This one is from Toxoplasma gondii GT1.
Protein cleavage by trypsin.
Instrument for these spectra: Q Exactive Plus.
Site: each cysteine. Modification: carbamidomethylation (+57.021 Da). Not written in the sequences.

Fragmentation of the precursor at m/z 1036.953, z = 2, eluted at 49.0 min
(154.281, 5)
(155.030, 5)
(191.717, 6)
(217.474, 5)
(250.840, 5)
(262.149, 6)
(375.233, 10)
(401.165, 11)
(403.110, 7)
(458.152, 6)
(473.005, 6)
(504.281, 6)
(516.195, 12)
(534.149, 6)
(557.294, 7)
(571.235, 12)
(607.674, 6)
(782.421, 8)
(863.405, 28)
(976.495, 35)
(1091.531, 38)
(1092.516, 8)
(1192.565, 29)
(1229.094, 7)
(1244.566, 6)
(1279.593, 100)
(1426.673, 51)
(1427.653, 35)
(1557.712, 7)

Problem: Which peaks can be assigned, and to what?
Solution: y11 (1279.59); y12 (1426.67); y9 (1091.53); y8 (976.50); y10 (1192.57); y7 (863.41); b5 (516.20); b4 (401.17); y3 (375.23); y13 (1557.71); internal GDDD (403.11); y4 (504.28); y2 (262.15)

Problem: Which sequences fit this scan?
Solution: LGDDDMFSTDLTEEELSR
Posterior probability: 99%

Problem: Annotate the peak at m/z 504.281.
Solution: m/z 504.281 is assigned as y4, that is, the last 4 residues (ELSR), charge 1+.

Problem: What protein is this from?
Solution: Uncharacterized protein (TGGT1_279380, A0A125YTY1), residues 226 to 243.